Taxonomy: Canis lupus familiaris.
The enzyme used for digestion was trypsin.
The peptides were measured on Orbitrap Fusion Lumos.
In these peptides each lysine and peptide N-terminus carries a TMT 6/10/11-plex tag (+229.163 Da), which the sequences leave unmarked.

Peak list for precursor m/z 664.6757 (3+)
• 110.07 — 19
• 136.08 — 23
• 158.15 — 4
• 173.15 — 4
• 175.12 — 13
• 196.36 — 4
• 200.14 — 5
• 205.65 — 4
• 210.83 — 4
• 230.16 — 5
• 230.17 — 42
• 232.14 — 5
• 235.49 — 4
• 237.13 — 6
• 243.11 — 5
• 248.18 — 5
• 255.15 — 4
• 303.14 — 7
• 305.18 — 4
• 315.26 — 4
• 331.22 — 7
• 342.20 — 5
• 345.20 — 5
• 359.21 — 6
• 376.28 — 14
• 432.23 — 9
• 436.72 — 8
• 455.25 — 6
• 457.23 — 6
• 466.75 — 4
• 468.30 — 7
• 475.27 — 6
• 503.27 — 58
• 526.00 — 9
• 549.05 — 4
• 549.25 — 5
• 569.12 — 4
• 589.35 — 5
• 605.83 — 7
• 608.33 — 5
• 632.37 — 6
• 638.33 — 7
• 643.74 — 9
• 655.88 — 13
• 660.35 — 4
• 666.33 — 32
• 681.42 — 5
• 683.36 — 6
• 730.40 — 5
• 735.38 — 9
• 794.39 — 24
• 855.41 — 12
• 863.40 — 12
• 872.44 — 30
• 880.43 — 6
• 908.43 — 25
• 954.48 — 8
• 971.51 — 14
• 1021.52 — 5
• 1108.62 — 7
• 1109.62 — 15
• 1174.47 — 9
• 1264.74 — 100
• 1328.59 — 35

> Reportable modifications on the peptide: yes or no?
No, nothing to report.

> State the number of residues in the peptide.
Residues: 15.

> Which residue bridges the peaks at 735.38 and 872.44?
The distance between the peaks is 137.06, which fits the residue mass of histidine (H), 137.06.

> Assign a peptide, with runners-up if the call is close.
DSAYQNIVHYRPVSN (confidence 99%)

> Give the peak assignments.
ion	m/z
H immonium	110.07
Y immonium	136.08
whole tag	230.17
b1	345.20
b2	432.23
y7^2	436.72
a3	475.27
b3	503.27
a4	638.33
b4	666.33
y6	735.38
b5	794.39
y7-17	855.41
y7	872.44
a6	880.43
b6	908.43
y8-17	954.48
y8	971.51
b7	1021.52

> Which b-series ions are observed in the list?
b1, b2, b3, b4, b5, b6 and b7.

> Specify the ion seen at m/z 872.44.
m/z 872.44 is y7: the last 7 residues (HYRPVSN), charge 1+.

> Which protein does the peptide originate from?
Emerin (EMD, A0A8P0TKG1), residues 277 to 291.